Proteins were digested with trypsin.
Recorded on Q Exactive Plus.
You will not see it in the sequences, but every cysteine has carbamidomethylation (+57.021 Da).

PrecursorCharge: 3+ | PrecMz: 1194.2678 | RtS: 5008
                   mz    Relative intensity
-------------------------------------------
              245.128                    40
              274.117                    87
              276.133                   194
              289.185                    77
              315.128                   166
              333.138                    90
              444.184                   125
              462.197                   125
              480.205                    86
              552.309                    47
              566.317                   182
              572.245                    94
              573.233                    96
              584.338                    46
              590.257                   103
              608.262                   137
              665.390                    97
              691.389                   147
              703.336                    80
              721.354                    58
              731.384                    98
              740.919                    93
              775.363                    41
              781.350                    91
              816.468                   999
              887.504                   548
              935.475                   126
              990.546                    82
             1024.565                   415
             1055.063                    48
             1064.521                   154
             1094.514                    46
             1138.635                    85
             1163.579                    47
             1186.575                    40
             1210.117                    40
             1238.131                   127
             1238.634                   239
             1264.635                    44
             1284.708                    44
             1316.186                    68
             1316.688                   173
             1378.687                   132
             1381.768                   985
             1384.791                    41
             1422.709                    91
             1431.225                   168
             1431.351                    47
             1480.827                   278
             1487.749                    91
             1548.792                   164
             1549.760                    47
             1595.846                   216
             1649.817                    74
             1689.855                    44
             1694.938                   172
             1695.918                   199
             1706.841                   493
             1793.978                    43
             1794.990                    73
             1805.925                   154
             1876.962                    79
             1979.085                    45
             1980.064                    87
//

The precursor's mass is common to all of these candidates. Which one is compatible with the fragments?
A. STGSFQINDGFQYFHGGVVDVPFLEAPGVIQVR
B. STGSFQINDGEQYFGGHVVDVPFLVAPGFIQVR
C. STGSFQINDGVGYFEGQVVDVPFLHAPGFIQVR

(C)

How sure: 99%
Interpreted peaks:
int PF	245.128
int FQ	276.133
b4-H2O+	315.128
b4+	333.138
b5-H2O+	462.197
b5+	480.205
b6-H2O+	590.257
b6+	608.262
y12++	691.389
b7-H2O+	703.336
b7+	721.354
y13++	740.919
y7+	816.468
y8+	887.504
y9+	1024.565
y22++	1238.131
y22++ iso1	1238.634
y11+	1284.708
y24++	1316.186
y24++ iso1	1316.688
y12+	1381.768
y13+	1480.827
y14+	1595.846
y15+	1694.938
y16+	1793.978
y16+ iso1	1794.990
y18+	1979.085
Probable second peptide in the scan: LALGGTAVGTGLNTVEGFAEEIAAK, charge 2, m/z 1195.14; its peaks: y3+ 289.185, b7+ 584.338, y7+ 731.384, y9+ 935.475, y10+ 1064.521, y11+ 1163.579, y12+ 1264.635, y16+ 1649.817, y17+ 1706.841, y18+ 1805.925, y19+ 1876.962